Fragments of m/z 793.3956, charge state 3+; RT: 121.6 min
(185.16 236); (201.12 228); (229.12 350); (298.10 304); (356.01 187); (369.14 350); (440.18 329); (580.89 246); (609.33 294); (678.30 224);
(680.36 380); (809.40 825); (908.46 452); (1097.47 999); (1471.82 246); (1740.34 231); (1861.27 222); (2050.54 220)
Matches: {"[Gln->pyro-Glu]-QADAAADDKIDLFLVEADYALK": 0.90}
Share of listed intensity explained: 71%
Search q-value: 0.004
Measured neutral mass: 2377.165 Da
Residues whose order the peaks leave open: Q1-D3, A6-D11, L12-L14, D18-K22
Annotation:
1097.47,b11
809.40,y7
908.46,y8
680.36,y6
229.12,internal ID
369.14,b4
440.18,b5
298.10,b3
609.33,y5
201.12,internal ID-CO

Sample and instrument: Multi-omics study (metagenomics, metatranscriptomics, metabolomics and metaproteomics) of fecal microbiomes from people with Parkinson's disease, people with idiopathic REM sleep behaviour disorder (a prodrome of Parkinson's disease) and healthy controls. These runs are label-free metaproteomics of stool samples, aimed at functional differences of the gut microbiome between the groups. The proteins were cleaved with trypsin. Instrument: Q Exactive HF.